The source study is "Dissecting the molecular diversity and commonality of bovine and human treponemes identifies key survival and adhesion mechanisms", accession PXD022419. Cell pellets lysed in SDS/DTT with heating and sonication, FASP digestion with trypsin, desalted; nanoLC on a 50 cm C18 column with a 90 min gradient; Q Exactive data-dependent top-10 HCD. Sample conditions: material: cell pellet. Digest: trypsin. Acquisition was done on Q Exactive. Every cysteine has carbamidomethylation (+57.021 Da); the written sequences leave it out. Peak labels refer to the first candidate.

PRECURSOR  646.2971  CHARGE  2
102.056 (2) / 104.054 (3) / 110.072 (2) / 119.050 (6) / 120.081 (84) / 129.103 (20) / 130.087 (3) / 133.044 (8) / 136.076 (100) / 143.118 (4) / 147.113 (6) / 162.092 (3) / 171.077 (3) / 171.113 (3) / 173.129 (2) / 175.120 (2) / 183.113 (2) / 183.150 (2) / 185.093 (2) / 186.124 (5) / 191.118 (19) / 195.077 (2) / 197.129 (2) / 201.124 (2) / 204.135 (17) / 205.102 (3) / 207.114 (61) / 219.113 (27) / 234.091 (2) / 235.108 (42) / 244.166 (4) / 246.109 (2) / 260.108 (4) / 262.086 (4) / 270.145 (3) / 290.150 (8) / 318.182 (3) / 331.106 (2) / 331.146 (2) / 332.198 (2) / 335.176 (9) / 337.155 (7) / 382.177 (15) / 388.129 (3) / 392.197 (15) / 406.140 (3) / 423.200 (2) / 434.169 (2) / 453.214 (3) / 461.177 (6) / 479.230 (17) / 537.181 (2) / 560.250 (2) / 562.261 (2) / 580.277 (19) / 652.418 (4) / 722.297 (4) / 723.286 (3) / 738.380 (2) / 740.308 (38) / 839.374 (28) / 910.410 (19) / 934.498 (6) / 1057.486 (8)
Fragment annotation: 147.113 is y1 | 204.135 is y2 | 335.176 is y3 | 392.197 is y4 | 479.230 is y5 | 580.277 is y6 | 740.308 is y7 | 839.374 is y8 | 910.410 is y9 | 1057.486 is y10 | 235.108 is b2 | 382.177 is b3 | 453.214 is b4 | 129.103 is y1-H2O | 130.087 is y1-NH3 | 186.124 is y2-H2O | 562.261 is y6-H2O | 722.297 is y7-H2O | 723.286 is y7-NH3 | 207.114 is a2 | 143.118 is internal-AV-CO | 171.113 is internal-AV | 191.118 is internal-AF-CO | 219.113 is internal-AF | 234.091 is internal-CT-CO | 246.109 is internal-TSG | 260.108 is internal-VC | 262.086 is internal-CT | 290.150 is internal-AFA | 318.182 is internal-FAV | 331.146 is internal-AVC | 406.140 is internal-CTSG | 104.054 is imm(M) | 120.081 is imm(F) | 133.044 is imm(C(cam)) | 136.076 is imm(Y)
Likeliest peptide: YAFAVCTSGMGK (confidence 0.99)
PTMs: only the fixed ones
Chemical formula: C56H86N14O17S2
Calculated monoisotopic mass: 1290.5737 Da
Precursor mass error: +4.6 ppm
Bonds covered: 10 of 11
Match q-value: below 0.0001
From protein: Flavodoxin domain-containing protein (HMPREF9195_00870, A0AA87NSW8)
Neutral mass: 1290.580 Da
Stretches of unproven order: Y1-A2